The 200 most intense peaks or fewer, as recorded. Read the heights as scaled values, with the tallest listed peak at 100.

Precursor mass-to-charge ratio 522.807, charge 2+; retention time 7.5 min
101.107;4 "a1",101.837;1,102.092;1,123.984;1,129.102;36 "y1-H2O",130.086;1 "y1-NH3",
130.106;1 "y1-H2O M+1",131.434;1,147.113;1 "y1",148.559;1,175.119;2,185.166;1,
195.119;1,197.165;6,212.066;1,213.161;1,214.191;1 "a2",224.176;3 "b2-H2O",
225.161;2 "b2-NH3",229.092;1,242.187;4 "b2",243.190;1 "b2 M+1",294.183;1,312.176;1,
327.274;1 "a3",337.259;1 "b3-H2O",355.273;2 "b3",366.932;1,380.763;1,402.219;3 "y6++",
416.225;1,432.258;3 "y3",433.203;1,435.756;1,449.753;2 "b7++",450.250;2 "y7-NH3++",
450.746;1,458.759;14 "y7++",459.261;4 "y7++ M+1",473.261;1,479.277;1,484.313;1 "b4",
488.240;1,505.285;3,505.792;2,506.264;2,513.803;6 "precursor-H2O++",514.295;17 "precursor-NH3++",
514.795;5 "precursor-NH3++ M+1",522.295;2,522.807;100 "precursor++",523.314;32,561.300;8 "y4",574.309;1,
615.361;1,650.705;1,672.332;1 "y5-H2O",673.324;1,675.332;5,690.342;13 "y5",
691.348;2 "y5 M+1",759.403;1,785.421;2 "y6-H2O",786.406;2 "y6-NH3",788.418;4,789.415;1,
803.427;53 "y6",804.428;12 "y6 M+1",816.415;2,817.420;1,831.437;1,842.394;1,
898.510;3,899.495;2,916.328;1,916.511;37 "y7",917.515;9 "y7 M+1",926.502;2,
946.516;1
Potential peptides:
1) KLLEEREK [almost certain]
PTMs: none
Monoisotopic mass: 1043.5975 Da
Protein: A-type ATP synthase subunit E (atpE, Q6LYF0)
Protein positions: 73-80
Species: Methanococcus maripaludis
Measured neutral mass: 1043.599 Da

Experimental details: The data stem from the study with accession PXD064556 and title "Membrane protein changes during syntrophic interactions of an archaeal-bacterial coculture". The study's record names Nitratidesulfovibrio vulgaris str. Hildenborough and Methanococcus maripaludis S2. Experimental condition: treatment: monoculture; material: whole cells; medium: CCMA medium, anaerobic, 37 °C; time: stationary phase. The proteins had been digested by trypsin. For these measurements the instrument was Orbitrap Exploris 480 and fragmentation was done by HCD.